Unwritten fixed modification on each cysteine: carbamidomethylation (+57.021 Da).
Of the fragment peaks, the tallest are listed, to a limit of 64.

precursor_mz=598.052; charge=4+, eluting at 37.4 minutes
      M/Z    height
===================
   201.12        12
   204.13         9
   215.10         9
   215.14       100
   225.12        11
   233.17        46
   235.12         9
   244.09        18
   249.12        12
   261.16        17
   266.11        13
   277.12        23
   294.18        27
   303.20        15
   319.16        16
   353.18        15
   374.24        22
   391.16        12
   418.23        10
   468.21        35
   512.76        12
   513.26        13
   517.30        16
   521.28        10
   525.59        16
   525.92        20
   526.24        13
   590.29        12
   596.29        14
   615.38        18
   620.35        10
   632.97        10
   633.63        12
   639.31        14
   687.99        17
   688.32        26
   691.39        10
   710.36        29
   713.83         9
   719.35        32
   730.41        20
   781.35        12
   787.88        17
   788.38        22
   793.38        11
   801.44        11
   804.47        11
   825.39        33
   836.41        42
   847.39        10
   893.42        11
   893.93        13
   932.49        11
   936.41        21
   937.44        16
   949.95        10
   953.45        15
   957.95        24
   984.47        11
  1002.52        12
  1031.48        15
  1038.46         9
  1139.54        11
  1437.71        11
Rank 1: TIIFENPHGAAVDSNADAAVAGVK with a sodium ion in place of a proton (+21.982 Da) (unlocalised)
How sure: good
Also possible: none close
Taxon: Galleria mellonella
What each peak is:
  215.14 b2
  836.41 y18^2
  719.35 y16^2
  710.36 y16-H2O^2
  688.32 y21^3 13C
  957.95 y20^2
  374.24 y4
  788.38 y17^2 13C
  730.41 y8
  525.92 y17^3 13C
  615.38 y7
  787.88 y17^2
  687.99 y21^3
  525.59 y17^3
  303.20 y3
  1031.48 y21^2
  893.93 y19^2 13C
  1002.52 y11
  391.16 internal-FEN
  801.44 y9
  1437.71 y16
  893.42 y19^2
  1139.54 y12
  949.95 b19-H2O^2

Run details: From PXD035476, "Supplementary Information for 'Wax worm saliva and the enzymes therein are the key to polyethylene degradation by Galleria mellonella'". Species of origin: Galleria mellonella. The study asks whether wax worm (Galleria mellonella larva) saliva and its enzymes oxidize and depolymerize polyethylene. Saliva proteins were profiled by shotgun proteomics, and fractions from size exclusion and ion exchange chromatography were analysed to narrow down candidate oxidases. Conditions of this sample: material: saliva; time: larva; medium: beeswax. Proteolytic enzyme: trypsin. Which instrument? Q Exactive HF.